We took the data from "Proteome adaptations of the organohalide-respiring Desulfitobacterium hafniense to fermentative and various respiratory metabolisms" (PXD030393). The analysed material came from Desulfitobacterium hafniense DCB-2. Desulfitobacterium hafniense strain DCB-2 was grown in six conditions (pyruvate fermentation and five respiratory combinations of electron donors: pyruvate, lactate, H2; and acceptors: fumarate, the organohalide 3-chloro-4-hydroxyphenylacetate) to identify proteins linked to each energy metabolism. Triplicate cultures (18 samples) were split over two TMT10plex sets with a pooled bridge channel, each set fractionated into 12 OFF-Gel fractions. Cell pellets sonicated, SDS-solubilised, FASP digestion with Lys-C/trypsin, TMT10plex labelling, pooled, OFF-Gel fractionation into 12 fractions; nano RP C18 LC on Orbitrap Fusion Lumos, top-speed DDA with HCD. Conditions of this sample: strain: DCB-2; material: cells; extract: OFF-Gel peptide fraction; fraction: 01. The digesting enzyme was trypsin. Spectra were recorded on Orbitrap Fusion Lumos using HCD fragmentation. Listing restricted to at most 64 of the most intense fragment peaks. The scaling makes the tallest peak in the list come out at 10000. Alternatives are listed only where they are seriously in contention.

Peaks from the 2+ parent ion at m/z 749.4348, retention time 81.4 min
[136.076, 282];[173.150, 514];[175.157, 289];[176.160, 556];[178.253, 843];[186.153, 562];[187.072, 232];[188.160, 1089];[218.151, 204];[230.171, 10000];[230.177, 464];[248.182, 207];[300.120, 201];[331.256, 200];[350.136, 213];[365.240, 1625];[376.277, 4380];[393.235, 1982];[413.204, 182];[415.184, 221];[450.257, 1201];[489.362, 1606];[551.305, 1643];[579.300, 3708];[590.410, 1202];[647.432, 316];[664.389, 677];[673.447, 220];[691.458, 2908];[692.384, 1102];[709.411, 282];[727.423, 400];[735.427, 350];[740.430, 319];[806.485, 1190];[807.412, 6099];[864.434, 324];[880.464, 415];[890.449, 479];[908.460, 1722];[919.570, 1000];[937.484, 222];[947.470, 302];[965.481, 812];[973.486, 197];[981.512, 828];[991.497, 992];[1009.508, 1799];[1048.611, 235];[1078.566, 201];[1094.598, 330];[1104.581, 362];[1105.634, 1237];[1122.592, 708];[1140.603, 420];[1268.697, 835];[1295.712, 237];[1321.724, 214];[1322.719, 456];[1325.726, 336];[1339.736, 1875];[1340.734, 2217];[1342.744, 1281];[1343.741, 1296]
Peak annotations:
376.277,y1 +K(+229.16)
489.362,y2 +I
590.410,y3 +T
691.458,y4 +T
806.485,y5 +D
919.570,y6 +L
1048.611,y7 +E
1105.634,y8 +G
393.235,b1 +(+229.16)-Y
450.257,b2 +G
579.300,b3 +E
692.384,b4 +L
807.412,b5 +D
908.460,b6 +T
1009.508,b7 +T
1122.592,b8 +I
673.447,y4-H2O
890.449,b6-H2O
991.497,b7-H2O
1104.581,b8-H2O
365.240,a1
551.305,a3
664.389,a4
880.464,a6
981.512,a7
1094.598,a8
740.430,precursor-H2O^2
187.072,internal GE
415.184,internal GELD
136.076,Imm-Y
230.171,cleaved tag
Suggested sequence: (+229.16)-YGELDTTIK(+229.16) (prob. 99%)
Modified residues: a TMT 6/10/11-plex tag on the N-terminus and a TMT 6/10/11-plex tag on K9; Chemical formula: C62[13C]8H114N12[15N]2O21; Matched intensity: 74%; Species: Desulfitobacterium hafniense; Measured neutral mass: 1496.855 Da; Residues whose order the peaks leave open: none